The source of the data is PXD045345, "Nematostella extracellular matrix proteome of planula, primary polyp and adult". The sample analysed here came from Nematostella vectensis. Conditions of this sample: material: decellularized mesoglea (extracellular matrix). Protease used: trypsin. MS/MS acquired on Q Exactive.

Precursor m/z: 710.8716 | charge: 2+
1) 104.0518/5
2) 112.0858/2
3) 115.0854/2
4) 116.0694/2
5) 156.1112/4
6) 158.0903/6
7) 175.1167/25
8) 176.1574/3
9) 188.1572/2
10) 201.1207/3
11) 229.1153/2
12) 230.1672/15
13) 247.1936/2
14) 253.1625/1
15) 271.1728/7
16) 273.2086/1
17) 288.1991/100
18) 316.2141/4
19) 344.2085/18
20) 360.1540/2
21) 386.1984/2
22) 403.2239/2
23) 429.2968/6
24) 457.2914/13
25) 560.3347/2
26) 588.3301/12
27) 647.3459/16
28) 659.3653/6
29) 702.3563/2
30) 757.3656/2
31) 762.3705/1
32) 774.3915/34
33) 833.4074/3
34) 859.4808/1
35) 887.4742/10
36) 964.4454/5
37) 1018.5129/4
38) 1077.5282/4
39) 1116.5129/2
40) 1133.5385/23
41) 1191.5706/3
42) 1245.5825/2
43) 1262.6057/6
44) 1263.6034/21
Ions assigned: 288.1991 = y2; 774.3915 = b5; 175.1167 = y1; 1133.5385 = b8; 344.2085 = b1; 647.3459 = y5; 230.1672 = intact tag; 457.2914 = b2; 588.3301 = b3; 887.4742 = b6; 271.1728 = y2-NH3; 429.2968 = a2; 659.3653 = b4; 158.0903 = y1-NH3; 964.4454 = y8; 104.0518 = imm. M; 316.2141 = a1; 1077.5282 = y9; 1018.5129 = b7; 833.4074 = y7; 201.1207 = int DL-CO; 702.3563 = precursor-NH3(2+); 229.1153 = int DL; 1116.5129 = b8-NH3; 386.1984 = y3-NH3; 112.0858 = imm. R-NH3; 360.1540 = int DLM; 560.3347 = a3; 403.2239 = y3; 757.3656 = b5-NH3; 762.3705 = y6; 859.4808 = a6
Best hit: (+229.16)-NLMADLMDLR
Confidence in the match: secure
Modifications: a TMT 6/10/11-plex tag on the N-terminus | Molecular formula: C57[13C]4H106N15[15N]O18S2 | Calculated mass: 1419.7417 Da | Precursor error: -9.2 ppm | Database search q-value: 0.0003 | Protein match: All-trans-retinol 13,14-reductase (NEMVEDRAFT_v1g183264, A7RY06) | Position in protein: 611-620 | Taxon: Nematostella vectensis